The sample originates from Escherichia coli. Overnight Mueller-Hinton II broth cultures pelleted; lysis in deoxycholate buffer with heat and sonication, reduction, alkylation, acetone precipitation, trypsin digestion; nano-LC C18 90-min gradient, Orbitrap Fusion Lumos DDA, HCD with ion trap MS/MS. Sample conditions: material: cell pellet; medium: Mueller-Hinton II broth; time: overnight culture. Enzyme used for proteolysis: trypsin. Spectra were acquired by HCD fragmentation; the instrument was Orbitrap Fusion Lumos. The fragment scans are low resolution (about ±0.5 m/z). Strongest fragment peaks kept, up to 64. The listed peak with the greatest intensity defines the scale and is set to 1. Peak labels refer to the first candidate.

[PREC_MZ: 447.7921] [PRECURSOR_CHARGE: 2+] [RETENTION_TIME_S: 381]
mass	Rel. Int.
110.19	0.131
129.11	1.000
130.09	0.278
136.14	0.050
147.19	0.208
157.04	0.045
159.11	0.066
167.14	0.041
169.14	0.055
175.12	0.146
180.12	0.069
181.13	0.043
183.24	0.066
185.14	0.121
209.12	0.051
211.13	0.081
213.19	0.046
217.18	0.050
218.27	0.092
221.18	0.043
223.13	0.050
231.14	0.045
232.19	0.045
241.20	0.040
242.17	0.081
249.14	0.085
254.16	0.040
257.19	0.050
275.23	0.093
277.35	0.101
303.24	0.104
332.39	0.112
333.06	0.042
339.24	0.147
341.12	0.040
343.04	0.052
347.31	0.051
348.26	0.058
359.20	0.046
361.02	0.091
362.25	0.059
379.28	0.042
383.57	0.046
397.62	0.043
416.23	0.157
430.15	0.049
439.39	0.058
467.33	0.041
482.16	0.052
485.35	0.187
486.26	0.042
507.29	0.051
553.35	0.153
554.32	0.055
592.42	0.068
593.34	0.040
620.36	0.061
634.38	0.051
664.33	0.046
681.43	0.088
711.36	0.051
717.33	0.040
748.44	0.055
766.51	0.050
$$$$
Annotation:
ion	m/z
y1-H2O	129.11
y1	147.19
y4	485.35
y2	275.23
b6	620.36
b2	169.14
b7	748.44
b5	507.29
y7-NH3	766.51
y2-H2O	257.19
y4 isotope	486.26
Likeliest peptide: [Gln->pyro-Glu]-QGIKPLKK
Confidence: 99%
Could also be: none
Formula: C42H75N11O10; Calculated monoisotopic mass: 893.5698 Da; Share of listed intensity explained: 33%; Bond coverage: 5 of 7; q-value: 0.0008; Organism: Escherichia coli; Order not fixed by the main ion series: Q1-G2, I3-K4